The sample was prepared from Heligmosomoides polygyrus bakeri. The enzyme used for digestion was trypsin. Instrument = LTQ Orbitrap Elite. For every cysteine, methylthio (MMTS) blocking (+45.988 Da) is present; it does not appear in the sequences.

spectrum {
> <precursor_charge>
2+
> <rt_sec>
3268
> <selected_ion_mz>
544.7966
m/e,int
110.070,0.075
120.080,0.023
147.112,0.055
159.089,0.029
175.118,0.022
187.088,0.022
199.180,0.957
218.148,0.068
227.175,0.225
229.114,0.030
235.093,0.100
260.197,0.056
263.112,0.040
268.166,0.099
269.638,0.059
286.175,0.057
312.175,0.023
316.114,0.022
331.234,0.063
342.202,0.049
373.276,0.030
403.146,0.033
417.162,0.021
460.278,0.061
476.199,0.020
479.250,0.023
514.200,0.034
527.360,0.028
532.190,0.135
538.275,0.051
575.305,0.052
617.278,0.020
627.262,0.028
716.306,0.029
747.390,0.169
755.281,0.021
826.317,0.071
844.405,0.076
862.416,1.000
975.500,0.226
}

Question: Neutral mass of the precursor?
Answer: 1087.579 Da. Working: subtract the proton mass 1.00728 from the m/z, then multiply by 2.

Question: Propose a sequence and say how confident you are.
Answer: IIDTADEIAK
Estimated probability: 99%

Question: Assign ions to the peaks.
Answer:
- y8, 862.416
- a2, 199.180
- y9, 975.500
- b2, 227.175
- y7, 747.390
- y8-H2O, 844.405
- y2, 218.148
- y3, 331.234
- y4, 460.278
- y1, 147.112
- y5, 575.305
- b3, 342.202
- int(DTAD), 403.146
- y9-H2O^2, 479.250
- int(ADE), 316.114
- int(TADE), 417.162

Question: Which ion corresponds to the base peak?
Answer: Ion y8 is the peak at m/z 862.416: the last 8 residues (DTADEIAK), charge 1+.

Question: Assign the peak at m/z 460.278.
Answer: m/z 460.278 is y4: the last 4 residues (EIAK), charge 1+.